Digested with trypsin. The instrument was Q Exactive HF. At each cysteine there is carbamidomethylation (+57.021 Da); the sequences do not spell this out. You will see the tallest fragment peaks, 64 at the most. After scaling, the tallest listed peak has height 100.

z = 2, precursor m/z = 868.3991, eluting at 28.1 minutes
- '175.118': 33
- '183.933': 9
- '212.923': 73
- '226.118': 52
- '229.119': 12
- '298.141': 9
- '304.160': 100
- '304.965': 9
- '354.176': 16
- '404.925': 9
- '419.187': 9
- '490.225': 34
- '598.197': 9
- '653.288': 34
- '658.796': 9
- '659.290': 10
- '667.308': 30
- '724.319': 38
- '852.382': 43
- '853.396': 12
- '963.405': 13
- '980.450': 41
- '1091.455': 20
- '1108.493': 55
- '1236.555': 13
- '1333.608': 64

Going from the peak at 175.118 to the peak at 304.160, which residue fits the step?
Observed difference: 129.042. Matching residue: glutamate (E). Residue mass: 129.043.

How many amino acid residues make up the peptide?
Length: 15 residues.

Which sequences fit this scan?
IDSSPQQQQAYADER
Match confidence: 99%
Alternatives: none

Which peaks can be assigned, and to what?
{"175.118": "y1", "226.118": "int PQ", "229.119": "b2", "298.141": "b3-18", "304.160": "y2", "354.176": "int PQQ", "419.187": "y3", "490.225": "y4", "653.288": "y5", "658.796": "y11-17^2+", "667.308": "y11^2+", "724.319": "y6", "852.382": "y7", "963.405": "y8-17", "1108.493": "y9", "1236.555": "y10", "1333.608": "y11"}